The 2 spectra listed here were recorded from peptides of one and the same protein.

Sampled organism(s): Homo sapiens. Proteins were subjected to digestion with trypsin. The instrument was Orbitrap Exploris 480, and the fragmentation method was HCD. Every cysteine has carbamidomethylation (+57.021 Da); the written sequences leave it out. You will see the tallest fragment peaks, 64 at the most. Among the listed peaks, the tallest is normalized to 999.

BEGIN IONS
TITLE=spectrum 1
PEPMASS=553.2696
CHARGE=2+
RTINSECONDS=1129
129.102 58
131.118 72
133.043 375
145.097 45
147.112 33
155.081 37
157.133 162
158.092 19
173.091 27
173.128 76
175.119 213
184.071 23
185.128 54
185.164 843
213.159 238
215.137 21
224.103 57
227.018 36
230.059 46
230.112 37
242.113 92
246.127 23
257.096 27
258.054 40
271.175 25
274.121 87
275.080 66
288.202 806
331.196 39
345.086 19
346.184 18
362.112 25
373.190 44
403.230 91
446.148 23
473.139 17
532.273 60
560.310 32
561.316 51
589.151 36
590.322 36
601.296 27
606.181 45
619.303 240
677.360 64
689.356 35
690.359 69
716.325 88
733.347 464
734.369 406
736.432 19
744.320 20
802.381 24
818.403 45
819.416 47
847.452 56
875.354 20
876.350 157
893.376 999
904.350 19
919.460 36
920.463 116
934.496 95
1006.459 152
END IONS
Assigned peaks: {"175.12": "y1", "288.20": "y2", "403.23": "y3", "532.27": "y4", "619.30": "y5", "733.35": "y6", "893.38": "y7", "1006.46": "y8", "213.16": "b2", "373.19": "b3", "158.09": "y1-NH3", "271.18": "y2-NH3", "601.30": "y5-H2O", "716.33": "y6-NH3", "876.35": "y7-NH3", "185.16": "a2", "246.13": "int LC-CO", "274.12": "int LC", "275.08": "int CN", "362.11": "int CNS", "446.15": "int NSED", "133.04": "imm. C(cam)"}
Interpretation: VLCNSEDIR - 0.99

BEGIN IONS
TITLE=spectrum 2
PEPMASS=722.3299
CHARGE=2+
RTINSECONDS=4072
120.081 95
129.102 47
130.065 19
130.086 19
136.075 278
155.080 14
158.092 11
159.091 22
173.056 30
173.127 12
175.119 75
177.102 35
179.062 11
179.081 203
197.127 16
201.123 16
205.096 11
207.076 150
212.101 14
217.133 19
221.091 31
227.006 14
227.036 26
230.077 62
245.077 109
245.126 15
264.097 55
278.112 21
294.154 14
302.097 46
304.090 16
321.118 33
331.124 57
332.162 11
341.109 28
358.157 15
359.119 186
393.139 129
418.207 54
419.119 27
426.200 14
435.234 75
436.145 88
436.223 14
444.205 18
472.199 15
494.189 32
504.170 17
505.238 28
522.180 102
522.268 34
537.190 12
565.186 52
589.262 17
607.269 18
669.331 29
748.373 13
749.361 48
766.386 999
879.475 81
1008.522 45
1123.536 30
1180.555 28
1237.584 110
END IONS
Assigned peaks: {"175.12": "y1", "435.23": "y3", "522.27": "y4", "669.33": "y5", "766.39": "y6", "879.48": "y7", "1008.52": "y8", "1123.54": "y9", "1180.56": "y10", "1237.58": "y11", "207.08": "b1", "264.10": "b2", "321.12": "b3", "436.15": "b4", "565.19": "b5", "158.09": "y1-NH3", "418.21": "y3-NH3", "505.24": "y4-NH3", "748.37": "y6-H2O", "749.36": "y6-NH3", "179.08": "a1", "537.19": "a5", "173.06": "int GD", "217.13": "int PF-CO", "230.08": "int GGD", "245.08": "int DE", "245.13": "int PF", "302.10": "int GDE", "332.16": "int PFS", "358.16": "int DEI", "359.12": "int GGDE", "120.08": "imm. F", "136.08": "imm. Y"}
Interpretation: [Carbamyl]-YGGDEIPFSPYR - 0.90

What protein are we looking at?
Filamin-A (FLNA, P21333).